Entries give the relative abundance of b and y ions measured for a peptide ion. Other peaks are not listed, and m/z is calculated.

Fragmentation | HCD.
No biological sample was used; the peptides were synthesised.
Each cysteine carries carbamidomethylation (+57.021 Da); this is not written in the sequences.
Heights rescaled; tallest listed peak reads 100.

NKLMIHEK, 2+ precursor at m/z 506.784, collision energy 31
```text
147.1128:14 y1
243.1452:25 b2
276.1554:14 y2
356.2292:22 b3
369.2100:4 b6^2+
413.2143:31 y3
433.7313:2 b7^2+
449.7626:18 y7^2+
487.2697:6 b4
526.2984:18 y4
600.3538:6 b5
657.3389:58 y5
737.4127:9 b6
770.4229:100 y6
866.4553:4 b7
898.5179:1 y7
```

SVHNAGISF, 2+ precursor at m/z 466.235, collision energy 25
```text
166.0863:71 y1
253.1183:100 y2
283.6377:1 b6^2+
324.1666:7 b3
340.1797:2 b7^2+
383.6957:13 b8^2+
438.2096:7 b4
509.2467:12 b5
566.2681:37 b6
679.3522:72 b7
766.3842:36 b8
```

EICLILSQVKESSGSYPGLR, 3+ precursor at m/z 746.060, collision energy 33
```text
175.1190:40 y1
243.1339:43 b2
403.1646:43 b3
442.2773:75 y4
516.2487:28 b4
590.8015:35 y11^2+
605.3406:18 y5
629.3327:19 b5
640.3357:28 y12^2+
692.3726:16 y6
704.3650:18 y13^2+
747.8810:68 y14^2+
749.3940:47 y7
804.4230:100 y15^2+
836.4261:51 y8
860.9650:87 y16^2+
917.5071:38 y17^2+
923.4581:82 y9
997.5224:62 y18^2+
1052.5007:90 y10
1180.5957:62 y11
1279.6641:28 y12
1407.7227:7 y13
1494.7546:10 y14
```

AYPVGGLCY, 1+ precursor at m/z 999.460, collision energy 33
```text
235.1077:14 b2
332.1605:23 b3
342.1118:72 y2
431.2289:4 b4
455.1959:6 y3
545.2719:11 b6
569.2388:16 y5
658.3559:9 b7
765.3600:100 y7
928.4233:6 y8
```

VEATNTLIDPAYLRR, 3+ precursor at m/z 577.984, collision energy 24
```text
229.1183:40 b2
300.1554:8 b3
388.2323:22 y6^2+
401.2031:2 b4
445.7458:2 y7^2+
502.2878:7 y8^2+
515.2460:1 b5
558.8298:9 y9^2+
609.3537:10 y10^2+
666.3751:18 y11^2+
716.8990:24 y12^2+
729.3777:4 b7
752.4175:100 y13^2+
775.4573:10 y6
816.9388:23 y14^2+
```

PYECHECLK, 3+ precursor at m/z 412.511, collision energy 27
```text
147.1128:16 y1
260.1969:5 y2
261.1234:8 b2
343.6682:7 y5^2+
344.1314:6 b5^2+
390.1660:4 b3
408.6527:7 b6^2+
420.2275:12 y3
423.6835:27 y6^2+
488.2048:19 y7^2+
488.6680:16 b7^2+
549.2701:20 y4
550.1966:1 b4
569.7365:100 y8^2+
686.3290:13 y5
687.2555:2 b5
816.2981:3 b6
846.3597:18 y6
975.4023:6 y7
```

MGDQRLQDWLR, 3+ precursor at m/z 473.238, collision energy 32
```text
175.1190:15 y1
189.0692:3 b2
288.2030:6 y2
474.2823:27 y3
493.7802:3 y7^2+
557.8094:80 y8^2+
589.3093:7 y4
615.3229:13 y9^2+
643.8336:100 y10^2+
717.3679:4 y5
830.4519:4 y6
```

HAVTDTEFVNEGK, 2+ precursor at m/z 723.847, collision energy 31
```text
147.1128:7 y1
204.1343:23 y2
209.1033:100 b2
308.1717:27 b3
333.1768:10 y3
409.2194:5 b4
447.2198:26 y4
451.2061:1 b8^2+
524.2463:8 b5
546.2882:10 y5
622.2831:1 b11^2+
625.2940:2 b6
693.3566:13 y6
754.3366:14 b7
822.3992:2 y7
901.4050:18 b8
923.4469:12 y8
1000.4734:18 b9
1038.4739:11 y9
1114.5164:7 b10
1139.5215:37 y10
1238.5900:44 y11
1243.5590:7 b11
1300.5804:2 b12
1309.6271:20 y12
```

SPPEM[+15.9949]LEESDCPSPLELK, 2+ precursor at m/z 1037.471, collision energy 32
```text
147.1128:25 y1
185.0921:98 b2
260.1969:47 y2
282.1448:20 b3
389.2395:33 y3
411.1874:27 b4
558.2228:23 b5
599.3763:100 y5
671.3069:33 b6
686.4083:11 y6
783.4611:76 y7
800.3495:21 b7
929.3921:14 b8
943.4918:69 y8
945.4290:19 y16^2+
993.9554:71 y17^2+
1058.5187:23 y9
1131.4510:7 b10
1145.5507:51 y10
1274.5933:43 y11
1291.4817:25 b11
1403.6359:44 y12
1475.5665:8 b13
1516.7200:19 y13
1663.7554:11 y14
1889.8507:30 y16
```

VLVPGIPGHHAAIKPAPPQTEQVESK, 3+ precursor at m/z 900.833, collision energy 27
```text
213.1598:69 b2
234.1448:3 y2
312.2282:16 b3
571.7880:24 y10^2+
579.3865:12 b6
655.8329:7 y12^2+
719.8804:3 y13^2+
915.9891:2 y17^2+
984.5185:2 y18^2+
1045.5160:3 y9
1061.5557:59 y20^2+
1142.5688:12 y10
1146.6084:7 y22^2+
1195.1348:100 y23^2+
1244.6689:9 y24^2+
1310.6587:16 y12
1390.8318:2 b14
1438.7537:2 y13
```

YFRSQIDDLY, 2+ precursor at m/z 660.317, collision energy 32
```text
182.0812:25 y1
295.1652:6 y2
311.1390:2 b2
341.6690:1 b5^2+
455.7245:3 b7^2+
467.2401:4 b3
513.2380:4 b8^2+
554.2722:2 b4
682.3307:15 b5
795.4148:6 b6
910.4418:13 b7
1009.4949:2 y8
1025.4686:100 b8
1138.5527:14 b9
```